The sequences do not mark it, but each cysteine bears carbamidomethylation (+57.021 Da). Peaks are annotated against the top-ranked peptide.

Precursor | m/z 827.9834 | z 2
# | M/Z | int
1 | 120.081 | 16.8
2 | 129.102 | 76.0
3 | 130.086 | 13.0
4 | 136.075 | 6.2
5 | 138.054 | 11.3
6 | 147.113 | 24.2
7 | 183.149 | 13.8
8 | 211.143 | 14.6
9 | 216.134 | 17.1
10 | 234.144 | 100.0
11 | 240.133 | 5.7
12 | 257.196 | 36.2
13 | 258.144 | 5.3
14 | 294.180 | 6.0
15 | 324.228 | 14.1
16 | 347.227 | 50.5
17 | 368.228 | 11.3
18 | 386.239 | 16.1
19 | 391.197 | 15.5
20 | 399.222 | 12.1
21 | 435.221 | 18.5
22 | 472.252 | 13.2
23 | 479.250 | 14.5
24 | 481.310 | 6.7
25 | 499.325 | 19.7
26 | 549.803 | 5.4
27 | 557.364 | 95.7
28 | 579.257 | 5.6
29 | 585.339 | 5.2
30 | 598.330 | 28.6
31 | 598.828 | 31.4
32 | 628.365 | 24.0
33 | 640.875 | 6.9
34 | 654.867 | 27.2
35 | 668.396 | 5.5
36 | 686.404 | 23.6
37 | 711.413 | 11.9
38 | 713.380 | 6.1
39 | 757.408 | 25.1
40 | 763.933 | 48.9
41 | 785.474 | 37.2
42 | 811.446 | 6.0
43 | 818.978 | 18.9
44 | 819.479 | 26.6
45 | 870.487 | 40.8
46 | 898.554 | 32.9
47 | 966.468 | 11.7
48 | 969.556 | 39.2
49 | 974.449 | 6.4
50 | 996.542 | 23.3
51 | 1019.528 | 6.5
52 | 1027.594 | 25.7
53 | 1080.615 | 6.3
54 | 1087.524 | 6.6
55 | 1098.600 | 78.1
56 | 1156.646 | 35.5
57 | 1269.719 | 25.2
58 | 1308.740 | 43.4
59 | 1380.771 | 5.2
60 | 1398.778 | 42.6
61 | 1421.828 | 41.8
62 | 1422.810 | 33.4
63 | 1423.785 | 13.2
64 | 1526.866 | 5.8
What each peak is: 147.113 is y1 +K; 234.144 is y2 +S; 347.227 is y3 +I; 557.364 is y5 +PI; 686.404 is y6 +Q(deam); 785.474 is y7 +V; 898.554 is y8 +I; 1027.594 is y9 +E; 1156.646 is y10 +E; 1269.719 is y11 +L; 1398.778 is y12 +E; 1526.866 is y13 +K; 763.933 is y13++; 257.196 is b2 +KK; 386.239 is b3 +E; 499.325 is b4 +L; 628.365 is b5 +E; 757.408 is b6 +E; 870.487 is b7 +I; 969.556 is b8 +V; 1098.600 is b9 +Q(deam); 549.803 is b9++; 598.330 is b10++ +P; 1308.740 is b11 +I; 654.867 is b11++; 1421.828 is b12 +I; 711.413 is b12++; 129.102 is y1-H2O; 130.086 is y1-NH3; 216.134 is y2-H2O; 668.396 is y6-H2O; 1380.771 is y12-H2O; 368.228 is b3-H2O; 481.310 is b4-H2O; 818.978 is precursor-H2O++; 819.479 is precursor-NH3++; 183.149 is int PI-CO; 211.143 is int PI; 240.133 is int KE-H2O; 258.144 is int KE; 324.228 is int PII; 598.828 is b10++ isotope
Peptide candidates: {"KKELEEIVQ(deam)PIISK": 0.99}
Modifications: deamidation on Q9
Formula: C75H131N17O24
Theoretical neutral mass: 1653.9553 Da
Matched intensity: 83%
Backbone bonds with an ion: 13 of 13
Organism: Homo sapiens
Residues whose order the peaks leave open: none

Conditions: The sample derives from Homo sapiens. Digestion of the proteins employed trypsin. The experiment used HCD for fragmentation.